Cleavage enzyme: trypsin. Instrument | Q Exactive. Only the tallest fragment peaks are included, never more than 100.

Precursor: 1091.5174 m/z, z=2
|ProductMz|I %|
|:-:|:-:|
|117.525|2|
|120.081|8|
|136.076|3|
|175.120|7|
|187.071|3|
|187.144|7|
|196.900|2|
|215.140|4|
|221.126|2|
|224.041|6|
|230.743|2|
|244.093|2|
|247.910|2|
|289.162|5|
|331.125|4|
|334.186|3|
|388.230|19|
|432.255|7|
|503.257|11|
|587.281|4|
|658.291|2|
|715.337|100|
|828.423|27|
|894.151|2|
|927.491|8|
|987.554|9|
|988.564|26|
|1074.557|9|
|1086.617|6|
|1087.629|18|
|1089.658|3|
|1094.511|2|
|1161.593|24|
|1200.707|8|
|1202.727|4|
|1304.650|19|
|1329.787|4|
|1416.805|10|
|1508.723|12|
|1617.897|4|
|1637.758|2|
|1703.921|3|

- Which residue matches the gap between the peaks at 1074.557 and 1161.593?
  The gap equals 87.036 and corresponds to serine (S), which has a residue mass of 87.032.

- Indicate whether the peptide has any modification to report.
  Yes, report methylation on E9.

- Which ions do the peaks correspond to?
  * 175.120 = y1+ +R
* 289.162 = y3+ +GG
* 388.230 = y4+ +V
* 503.257 = y5+ +D
* 715.337 = y7+ +PD
* 828.423 = y8+ +I
* 927.491 = y9+ +V
* 1074.557 = y10+ +F
* 1161.593 = y11+ +S
* 1304.650 = y12+ +E[Methyl]
* 1508.723 = y14+ +GF
* 1637.758 = y15+ +E
* 215.140 = b2+ +TL
* 187.144 = a2+
* 187.071 = int(EG)
* 244.093 = int(NE)
* 331.125 = int(SNE)
* 120.081 = imm(F)

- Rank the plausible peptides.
  TLSNEEGFE[Methyl]SFVIPDDVGGR, probable, 90%

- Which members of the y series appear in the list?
  y1, y3, y4, y5, y7, y8, y9, y10, y11, y12, y14 and y15.

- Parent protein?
  Glucose-6-phosphate isomerase (pgi, P80860), residues 188 to 207.

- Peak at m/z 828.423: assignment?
  m/z 828.423: y8+, the last 8 residues (IPDDVGGR), charge 1+.

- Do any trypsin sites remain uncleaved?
  None were missed.